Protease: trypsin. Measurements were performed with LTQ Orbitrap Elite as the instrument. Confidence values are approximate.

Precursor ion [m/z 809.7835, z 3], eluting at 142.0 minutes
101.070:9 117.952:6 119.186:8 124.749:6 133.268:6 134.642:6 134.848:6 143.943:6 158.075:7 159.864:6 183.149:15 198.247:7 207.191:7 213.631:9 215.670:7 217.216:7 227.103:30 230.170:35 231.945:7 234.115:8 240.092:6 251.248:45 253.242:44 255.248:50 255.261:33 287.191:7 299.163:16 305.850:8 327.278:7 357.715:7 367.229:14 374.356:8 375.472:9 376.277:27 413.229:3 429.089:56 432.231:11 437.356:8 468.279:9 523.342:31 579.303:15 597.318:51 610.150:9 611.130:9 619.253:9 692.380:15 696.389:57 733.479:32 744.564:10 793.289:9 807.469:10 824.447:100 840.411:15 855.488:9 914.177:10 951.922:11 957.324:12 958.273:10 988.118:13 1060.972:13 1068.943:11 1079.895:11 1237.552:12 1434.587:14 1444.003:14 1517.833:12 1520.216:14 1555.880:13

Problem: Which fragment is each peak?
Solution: 101.070 (imm. Q), 230.170 (whole tag), 299.163 (b3++), 367.229 (b1), 376.277 (y1), 468.279 (b2), 523.342 (y2), 579.303 (b3-H2O), 597.318 (b3), 696.389 (b4), 733.479 (y4), 824.447 (b5)

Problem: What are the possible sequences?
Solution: [+229.1629]-HTEVQILPEMGETPLFK[+229.1629]
Certainty: almost certain

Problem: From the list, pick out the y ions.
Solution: y1, y2 and y4.